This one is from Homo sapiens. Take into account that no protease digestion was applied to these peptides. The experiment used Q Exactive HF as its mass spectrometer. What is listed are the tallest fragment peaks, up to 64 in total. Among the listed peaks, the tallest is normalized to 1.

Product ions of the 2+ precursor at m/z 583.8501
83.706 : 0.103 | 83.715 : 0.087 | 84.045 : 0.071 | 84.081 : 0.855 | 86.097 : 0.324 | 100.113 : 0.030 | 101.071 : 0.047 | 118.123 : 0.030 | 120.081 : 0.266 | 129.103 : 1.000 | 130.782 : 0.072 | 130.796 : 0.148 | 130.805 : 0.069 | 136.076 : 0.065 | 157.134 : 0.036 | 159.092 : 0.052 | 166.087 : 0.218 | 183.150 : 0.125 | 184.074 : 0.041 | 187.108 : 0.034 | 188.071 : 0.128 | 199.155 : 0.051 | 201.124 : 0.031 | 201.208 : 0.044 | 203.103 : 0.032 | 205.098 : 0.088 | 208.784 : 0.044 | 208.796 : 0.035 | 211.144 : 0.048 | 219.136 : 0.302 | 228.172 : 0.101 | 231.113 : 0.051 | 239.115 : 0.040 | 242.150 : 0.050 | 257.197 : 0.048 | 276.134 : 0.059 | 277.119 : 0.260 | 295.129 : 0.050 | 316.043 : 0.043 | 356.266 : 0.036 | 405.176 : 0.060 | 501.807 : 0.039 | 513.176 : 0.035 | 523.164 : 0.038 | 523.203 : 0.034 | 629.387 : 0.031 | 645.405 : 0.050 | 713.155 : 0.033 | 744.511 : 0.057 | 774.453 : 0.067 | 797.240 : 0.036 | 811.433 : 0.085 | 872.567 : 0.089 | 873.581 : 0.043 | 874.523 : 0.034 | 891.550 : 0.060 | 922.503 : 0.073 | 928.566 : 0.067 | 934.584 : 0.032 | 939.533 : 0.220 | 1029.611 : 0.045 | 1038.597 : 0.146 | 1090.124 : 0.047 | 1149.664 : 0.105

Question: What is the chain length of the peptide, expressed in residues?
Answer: It contains 9 residues.

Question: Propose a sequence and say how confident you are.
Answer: KVKKFLQEF
Estimated confidence: very strong
Alternatives: none

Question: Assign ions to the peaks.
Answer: {"E-H2O immonium": 84.045, "K-NH3 immonium": 84.081, "L/I immonium": 86.097, "Q immonium": 101.071, "F immonium": 120.081, "y1": 166.087, "b2-NH3": 211.144, "b2": 228.172, "y2-H2O": 277.119, "y2": 295.129, "b3": 356.266, "y3-H2O": 405.176, "b6": 744.511, "y6": 811.433, "b7": 872.567, "y7-NH3": 922.503, "y7": 939.533, "y8": 1038.597}

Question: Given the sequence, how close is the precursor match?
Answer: Calc. m/z 583.8502, error -0.2 ppm.

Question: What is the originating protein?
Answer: DNA replication licensing factor MCM7 (MCM7, P33993), residues 12 to 20.

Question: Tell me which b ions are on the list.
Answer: b2, b3, b6 and b7.